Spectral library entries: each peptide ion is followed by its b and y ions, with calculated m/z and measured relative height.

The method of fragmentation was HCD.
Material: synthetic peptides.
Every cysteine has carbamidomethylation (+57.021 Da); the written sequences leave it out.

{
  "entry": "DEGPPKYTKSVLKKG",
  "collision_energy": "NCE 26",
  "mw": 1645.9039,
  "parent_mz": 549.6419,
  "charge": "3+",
  "mz": [204.134, 245.077, 302.098, 316.211, 332.229, 380.258, 399.151, 430.782, 445.313, 508.756, 544.382, 552.272, 624.887, 631.414, 658.348, 673.414, 701.924, 722.396, 787.362, 888.410, 1016.505],
  "intensity": [17, 41, 10, 10, 4, 2, 2, 2, 8, 5, 5, 7, 12, 24, 3, 33, 100, 12, 3, 7, 4],
  "assignment": ["y2+", "b2+", "b3+", "y6++", "y3+", "y7++", "b4+", "y8++", "y4+", "b9++", "y5+", "b10++", "y11++", "y6+", "b12++", "y12++", "y13++", "b13++", "b7+", "b8+", "b9+"]
}

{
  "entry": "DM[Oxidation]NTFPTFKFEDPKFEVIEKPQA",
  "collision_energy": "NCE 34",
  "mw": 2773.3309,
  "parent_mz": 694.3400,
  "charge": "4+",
  "mz": [218.114, 222.134, 263.070, 315.166, 343.198, 377.113, 443.261, 478.160, 530.787, 572.304, 594.835, 625.229, 643.361, 651.344, 685.388, 700.875, 717.377, 765.396, 766.400, 784.456, 800.083, 838.097, 838.930, 902.978, 913.499, 976.512, 1027.036, 1060.567, 1075.562],
  "intensity": [8, 1, 49, 100, 3, 11, 23, 14, 1, 20, 10, 2, 88, 2, 26, 1, 9, 2, 4, 16, 1, 1, 6, 2, 10, 2, 1, 14, 6],
  "assignment": ["y2+", "y4++", "b2+", "y3+", "y6++", "b3+", "y4+", "b4+", "y9++", "y5+", "y10++", "b5+", "y11++", "y16+++", "y6+", "y12++", "y18+++", "y13++", "y19+++", "y7+", "y20+++", "y21+++", "y14++", "y15++", "y8+", "y16++", "y17++", "y9+", "y18++"]
}

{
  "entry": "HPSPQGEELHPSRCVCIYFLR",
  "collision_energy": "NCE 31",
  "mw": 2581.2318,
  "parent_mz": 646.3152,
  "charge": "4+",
  "mz": [175.119, 235.119, 288.203, 356.213, 431.688, 435.271, 536.603, 547.262, 598.335, 605.286, 679.333, 735.871, 754.370, 783.381, 804.400, 815.732, 860.942, 862.369, 871.449, 925.464, 975.453, 1018.496, 1074.491, 1082.525, 1131.051, 1174.567],
  "intensity": [16, 32, 3, 4, 2, 3, 7, 2, 5, 5, 2, 100, 33, 7, 21, 4, 8, 8, 6, 7, 11, 16, 4, 5, 5, 4],
  "assignment": ["y1+", "b2+", "y2+", "y5++", "b8++", "y3+", "y12+++", "b5+", "y4+", "b11++", "y16+++", "y11++", "y18+++", "y19+++", "y12++", "y20+++", "y13++", "b8+", "y6+", "y14++", "b9+", "y16++", "b18++", "y17++", "y18++", "y19++"]
}

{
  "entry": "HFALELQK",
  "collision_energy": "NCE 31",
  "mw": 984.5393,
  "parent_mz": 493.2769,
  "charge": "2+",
  "mz": [147.113, 275.171, 285.135, 356.172, 388.255, 469.256, 517.298, 598.298, 630.382, 701.419, 711.382, 839.441, 848.488],
  "intensity": [74, 21, 100, 11, 26, 22, 5, 73, 17, 76, 54, 18, 87],
  "assignment": ["y1+", "y2+", "b2+", "b3+", "y3+", "b4+", "y4+", "b5+", "y5+", "y6+", "b6+", "b7+", "y7+"]
}

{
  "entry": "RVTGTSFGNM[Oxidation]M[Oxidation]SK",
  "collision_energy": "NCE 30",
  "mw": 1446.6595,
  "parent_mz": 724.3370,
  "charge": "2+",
  "mz": [147.113, 234.145, 256.177, 381.180, 515.294, 528.216, 534.251, 602.326, 749.394, 806.416, 920.458, 1067.494, 1214.529, 1301.561],
  "intensity": [36, 97, 14, 39, 52, 11, 77, 41, 74, 52, 100, 51, 12, 11],
  "assignment": ["y1+", "y2+", "b2+", "y3+", "b5+", "y4+", "b10++", "b6+", "b7+", "b8+", "b9+", "b10+", "b11+", "b12+"]
}

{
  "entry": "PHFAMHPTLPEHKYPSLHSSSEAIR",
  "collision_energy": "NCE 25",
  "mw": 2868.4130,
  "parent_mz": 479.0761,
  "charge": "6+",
  "mz": [175.119, 180.124, 235.119, 288.203, 359.240, 361.166, 382.187, 460.216, 465.892, 488.283, 492.260, 500.265, 508.591, 516.758, 562.945, 565.284, 575.315, 584.265, 595.296, 613.311, 624.307, 629.805, 662.001, 662.347, 721.324],
  "intensity": [53, 10, 32, 92, 100, 14, 2, 6, 4, 8, 4, 4, 14, 8, 16, 5, 7, 11, 4, 6, 15, 5, 4, 9, 12],
  "assignment": ["y1+", "y3++", "b2+", "y2+", "y3+", "b6++", "b3+", "b8++", "b12+++", "y4+", "y13+++", "y9++", "b13+++", "b9++", "b14+++", "b10++", "y5+", "b5+", "b15+++", "y16+++", "b16+++", "b11++", "b17+++", "y6+", "b6+"]
}

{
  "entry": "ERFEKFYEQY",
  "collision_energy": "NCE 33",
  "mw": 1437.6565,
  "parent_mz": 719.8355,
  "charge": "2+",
  "mz": [182.081, 286.151, 310.140, 345.682, 419.216, 433.219, 439.182, 500.748, 562.262, 565.269, 602.246, 629.299, 655.314, 690.357, 837.425, 877.409, 1000.489, 1129.531],
  "intensity": [37, 22, 43, 5, 17, 14, 5, 26, 65, 22, 9, 56, 13, 77, 62, 7, 65, 100],
  "assignment": ["y1+", "b2+", "y2+", "b5++", "b6++", "b3+", "y3+", "b7++", "b4+", "b8++", "y4+", "b9++", "y9++", "b5+", "b6+", "y6+", "b7+", "b8+"]
}

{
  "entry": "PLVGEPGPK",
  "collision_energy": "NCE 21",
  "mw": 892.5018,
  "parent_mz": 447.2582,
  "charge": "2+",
  "mz": [147.113, 211.144, 310.213, 398.240, 398.732, 496.277, 584.304, 683.372, 796.456],
  "intensity": [10, 66, 16, 20, 2, 10, 36, 100, 25],
  "assignment": ["y1+", "b2+", "b3+", "y4+", "y8++", "b5+", "y6+", "y7+", "y8+"]
}

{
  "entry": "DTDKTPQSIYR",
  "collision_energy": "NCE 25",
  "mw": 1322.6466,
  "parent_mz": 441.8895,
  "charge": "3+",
  "mz": [175.119, 217.082, 226.137, 269.653, 281.129, 329.656, 332.109, 333.682, 338.182, 382.208, 393.685, 432.732, 437.201, 451.266, 460.204, 496.780, 538.298, 554.293, 561.251, 604.817, 658.304, 666.357, 763.410, 786.363, 864.457, 873.395],
  "intensity": [5, 33, 3, 3, 1, 2, 1, 1, 29, 19, 3, 6, 2, 21, 8, 14, 100, 66, 16, 6, 5, 8, 35, 2, 12, 2],
  "assignment": ["y1+", "b2+", "y3++", "y4++", "b5++", "b6++", "b3+", "y5++", "y2+", "y6++", "b7++", "y7++", "b8++", "y3+", "b4+", "y8++", "y4+", "y9++", "b5+", "y10++", "b6+", "y5+", "y6+", "b7+", "y7+", "b8+"]
}

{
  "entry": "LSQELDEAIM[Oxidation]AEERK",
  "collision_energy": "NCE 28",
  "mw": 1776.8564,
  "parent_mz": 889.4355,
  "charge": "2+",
  "mz": [147.113, 201.123, 303.214, 329.182, 432.257, 458.225, 561.299, 571.309, 632.336, 660.827, 686.336, 779.372, 789.377, 815.378, 816.383, 832.893, 886.415, 892.456, 963.493, 999.499, 1092.535, 1207.562, 1320.646, 1449.689],
  "intensity": [4, 12, 27, 14, 29, 81, 19, 25, 34, 14, 36, 71, 59, 8, 8, 66, 30, 56, 61, 15, 63, 100, 52, 20],
  "assignment": ["y1+", "b2+", "y2+", "b3+", "y3+", "b4+", "y4+", "b5+", "y5+", "y11++", "b6+", "y6+", "y13++", "b7+", "b14++", "y14++", "b8+", "y7+", "y8+", "b9+", "y9+", "y10+", "y11+", "y12+"]
}